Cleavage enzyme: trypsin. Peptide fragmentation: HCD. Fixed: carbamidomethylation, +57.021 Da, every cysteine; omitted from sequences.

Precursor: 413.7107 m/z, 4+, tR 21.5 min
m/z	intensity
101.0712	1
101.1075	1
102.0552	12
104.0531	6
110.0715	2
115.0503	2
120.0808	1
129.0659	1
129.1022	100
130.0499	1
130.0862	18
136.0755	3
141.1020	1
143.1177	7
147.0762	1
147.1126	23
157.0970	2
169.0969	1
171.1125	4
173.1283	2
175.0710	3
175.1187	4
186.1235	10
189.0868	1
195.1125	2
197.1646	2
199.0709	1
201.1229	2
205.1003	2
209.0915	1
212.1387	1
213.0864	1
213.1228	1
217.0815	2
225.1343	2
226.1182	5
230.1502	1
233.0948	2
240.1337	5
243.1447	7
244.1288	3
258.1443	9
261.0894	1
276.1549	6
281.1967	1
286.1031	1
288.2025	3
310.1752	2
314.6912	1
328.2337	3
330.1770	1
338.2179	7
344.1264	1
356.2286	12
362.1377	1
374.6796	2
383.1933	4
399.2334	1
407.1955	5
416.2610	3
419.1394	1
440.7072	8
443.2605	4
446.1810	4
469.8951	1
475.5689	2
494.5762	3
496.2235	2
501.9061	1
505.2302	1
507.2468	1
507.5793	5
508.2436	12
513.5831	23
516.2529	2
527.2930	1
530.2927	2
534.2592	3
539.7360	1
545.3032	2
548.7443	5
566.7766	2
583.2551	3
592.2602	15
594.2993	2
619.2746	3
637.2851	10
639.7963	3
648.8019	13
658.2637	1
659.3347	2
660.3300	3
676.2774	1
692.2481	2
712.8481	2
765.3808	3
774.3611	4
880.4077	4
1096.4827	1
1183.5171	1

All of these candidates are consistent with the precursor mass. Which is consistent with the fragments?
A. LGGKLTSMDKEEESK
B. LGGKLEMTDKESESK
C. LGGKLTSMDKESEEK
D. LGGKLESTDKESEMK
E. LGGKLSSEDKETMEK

E (LGGKLSSEDKETMEK). Matched b and y ions stand at 10 for A, 10 for B, 11 for C, 11 for D and 21 for E.

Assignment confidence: confident, 99%
Fragment annotation: {"K immonium": 101.11, "E immonium": 102.06, "M immonium": 104.05, "int(GG)": 115.05, "y(1)-18": 129.10, "y(1)-17": 130.09, "a(2)": 143.12, "int(SS-28)": 147.08, "y(1)": 147.11, "b(2)": 171.11, "int(LS-28)": 173.13, "int(SS)": 175.07, "int(GK)": 186.12, "int(SE-28)": 189.09, "int(SE-18)": 199.07, "int(LS)": 201.12, "int(TM-28)": 205.10, "int(SE)": 217.08, "int(TM)": 233.09, "int(GGK)": 243.14, "int(DK)": 244.13, "y(2)-18": 258.14, "int(ME)": 261.09, "y(2)": 276.15, "a(4)": 328.23, "b(4)-18": 338.22, "int(ETM-18)": 344.13, "b(4)": 356.23, "int(ETM)": 362.14, "y(6)-17^2+": 374.68, "y(6)^2+": 383.19, "y(3)": 407.20, "int(SSED)": 419.14, "y(7)^2+": 440.71, "y(12)^3+": 475.57, "y(13)^3+": 494.58, "y(8)-18^2+": 496.22, "y(8)^2+": 505.23, "y(4)": 508.24, "y(14)^3+": 513.58, "y(9)-18^2+": 539.74, "y(9)^2+": 548.74, "y(10)-18^2+": 583.26, "y(10)^2+": 592.26, "y(5)-18": 619.27, "y(5)": 637.29, "y(11)-18^2+": 639.80, "y(11)^2+": 648.80, "y(12)^2+": 712.85, "y(6)": 765.38, "y(7)": 880.41, "y(9)": 1096.48, "y(10)": 1183.52}